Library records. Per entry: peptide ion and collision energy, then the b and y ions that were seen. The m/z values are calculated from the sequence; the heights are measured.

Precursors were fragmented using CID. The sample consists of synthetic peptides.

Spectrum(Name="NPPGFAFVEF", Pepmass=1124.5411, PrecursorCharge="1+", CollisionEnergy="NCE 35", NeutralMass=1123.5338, masses=[366.18, 513.25, 584.28, 612.30, 731.35, 759.37, 816.39, 830.42, 913.45, 959.46, 1010.50], heights=[2, 5, 6, 1, 11, 3, 3, 47, 69, 62, 100], ann=["b4", "b5", "b6", "y5", "b7", "y6", "y7", "b8", "y8", "b9", "y9"])

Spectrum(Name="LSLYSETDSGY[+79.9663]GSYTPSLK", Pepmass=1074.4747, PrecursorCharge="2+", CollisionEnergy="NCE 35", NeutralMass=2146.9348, masses=[314.21, 347.23, 444.28, 477.27, 545.33, 548.24, 564.30, 693.35, 708.39, 728.31, 792.83, 794.39, 795.42, 836.34, 852.45, 909.42, 917.87, 974.42, 996.45, 1017.93, 1053.47, 1095.48, 1152.50, 1239.53, 1296.50, 1353.52, 1354.56, 1440.56, 1455.60, 1584.65, 1603.62, 1671.68, 1704.67, 1834.74, 1888.75, 1947.83], heights=[1, 5, 100, 5, 53, 1, 4, 8, 17, 2, 2, 7, 15, 5, 81, 46, 46, 32, 18, 15, 3, 18, 48, 70, 36, 4, 49, 8, 62, 12, 25, 44, 46, 3, 1, 2], ann=["b3", "y3", "y4", "b4", "y5", "y9(2+)", "b5", "b6", "y6", "y13(2+)", "y14(2+)", "b7", "y7", "y15(2+)", "y8", "b8", "y16(2+)", "y17(2+)", "b9", "y18(2+)", "b10", "y9", "y10", "y11", "b11", "b12", "y12", "b13", "y13", "y14", "b14", "y15", "b15", "y16", "b17", "y17"])

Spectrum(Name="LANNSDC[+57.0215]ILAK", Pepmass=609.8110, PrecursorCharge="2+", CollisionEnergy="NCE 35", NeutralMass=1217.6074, masses=[185.13, 218.15, 299.17, 331.23, 413.21, 444.32, 460.73, 500.25, 517.75, 553.27, 604.35, 615.27, 719.38, 806.41, 888.39, 920.45, 1001.47, 1034.49, 1072.51, 1105.53], heights=[7, 18, 8, 19, 13, 6, 4, 18, 100, 44, 13, 1, 41, 59, 13, 35, 14, 47, 18, 4], ann=["b2", "y2", "b3", "y3", "b4", "y4", "y8(2+)", "b5", "y9(2+)", "y10(2+)", "y5", "b6", "y6", "y7", "b8", "y8", "b9", "y9", "b10", "y10"])

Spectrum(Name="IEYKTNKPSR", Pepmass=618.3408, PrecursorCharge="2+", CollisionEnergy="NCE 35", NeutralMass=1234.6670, masses=[243.13, 359.20, 406.20, 415.75, 487.30, 497.28, 534.29, 561.80, 601.34, 635.34, 702.39, 749.38, 830.48, 877.48, 974.53, 993.55, 1061.56], heights=[7, 16, 4, 8, 9, 100, 3, 13, 18, 6, 43, 3, 13, 5, 1, 12, 2], ann=["b2", "y3", "b3", "y7(2+)", "y4", "y8(2+)", "b4", "y9(2+)", "y5", "b5", "y6", "b6", "y7", "b7", "b8", "y8", "b9"])

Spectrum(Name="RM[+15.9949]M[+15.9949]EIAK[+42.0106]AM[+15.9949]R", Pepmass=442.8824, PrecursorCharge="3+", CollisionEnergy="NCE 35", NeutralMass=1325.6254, masses=[175.12, 197.10, 226.09, 282.15, 290.61, 304.14, 317.67, 322.15, 347.16, 374.21, 382.68, 393.19, 451.18, 467.73, 503.25, 512.25, 563.30, 576.76, 580.22, 585.77, 634.33, 693.31, 747.42, 764.34, 934.45], heights=[6, 3, 2, 21, 33, 2, 50, 19, 63, 10, 59, 69, 3, 74, 16, 2, 69, 18, 49, 1, 100, 27, 3, 8, 1], ann=["y1", "y3(2+)", "b3(2+)", "y4(2+)", "b4(2+)", "b2", "y5(2+)", "y2", "b5(2+)", "y6(2+)", "b6(2+)", "y3", "b3", "b7(2+)", "b8(2+)", "y8(2+)", "y4", "b9(2+)", "b4", "y9(2+)", "y5", "b5", "y6", "b6", "b7"])